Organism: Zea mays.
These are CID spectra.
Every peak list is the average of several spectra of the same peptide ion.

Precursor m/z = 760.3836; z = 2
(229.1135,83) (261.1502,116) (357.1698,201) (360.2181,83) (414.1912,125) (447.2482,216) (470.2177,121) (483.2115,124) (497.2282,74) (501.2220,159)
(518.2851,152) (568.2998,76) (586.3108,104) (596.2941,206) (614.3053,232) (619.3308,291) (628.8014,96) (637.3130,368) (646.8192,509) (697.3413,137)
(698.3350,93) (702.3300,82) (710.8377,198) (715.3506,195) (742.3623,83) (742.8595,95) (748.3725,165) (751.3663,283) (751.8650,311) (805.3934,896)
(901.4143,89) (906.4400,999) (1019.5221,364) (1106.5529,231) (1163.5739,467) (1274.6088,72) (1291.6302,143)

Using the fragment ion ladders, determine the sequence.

In neutral form, the 2+ precursor at m/z 760.3836 has a mass of 1518.753 Da.

y series from the C-terminal end, starting value H2O + H+ (19.018):
y2 261.1502: +242.1324 = perhaps E + L/I, or K + N (order unknown)
y3 360.2181: +99.0679 = V
y4 447.2482: +87.0301 = S
y5 518.2851: +71.0369 = A
y6 619.3308: +101.0457 = T
y7 748.3725: +129.0417 = E
y8 805.3934: +57.0209 = G
y9 906.4400: +101.0466 = T
y10 1019.5221: +113.0821 = L/I
y11 1106.5529: +87.0308 = S
y12 1163.5739: +57.0210 = G
y13 1291.6302: +128.0563 = Q
Remaining mass between the last y ion and MH+: 228.13 = perhaps D + L/I, or E + V (order unknown)

b ladder, read from the N-terminal end, beginning with a proton (1.007):
b2 229.1135: +228.1062 = perhaps D + L/I, or E + V, or M + P (order unknown)
b3 357.1698: +128.0563 = Q
b4 414.1912: +57.0214 = G
b5 501.2220: +87.0308 = S
b6 614.3053: +113.0833 = L/I
b7 715.3506: +101.0453 = T
b(n) 901.4143: +186.0637 = perhaps W, or A + D, or E + G (order unknown)

So far the sequence reads [228.1062]QGSLTGETASV[242.1324], with masses in place of the unread parts. Any L could be I.

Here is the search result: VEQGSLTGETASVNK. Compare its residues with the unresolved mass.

228.1062 Da is VE, whose residues add up to 228.111.
242.1324 Da is NK, whose residues add up to 242.138.
The whole peptide comes to 1518.753 Da, against 1518.753 measured.

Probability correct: 99%
Fragment matches:
229.1135  b2
261.1502  y2
357.1698  b3
360.2181  y3
414.1912  b4
447.2482  y4
483.2115  b5-H2O
501.2220  b5
518.2851  y5
586.3108  a6
596.2941  b6-H2O
614.3053  b6
619.3308  y6
637.3130  y13-H2O²⁺
697.3413  b7-H2O
698.3350  b7-H2O iso1
702.3300  y14-NH3²⁺
710.8377  y14²⁺
715.3506  b7
748.3725  y7
751.3663  precursor-H2O²⁺
751.8650  precursor-NH3²⁺
805.3934  y8
901.4143  b9
906.4400  y9
1019.5221  y10
1106.5529  y11
1163.5739  y12
1274.6088  y13-NH3
1291.6302  y13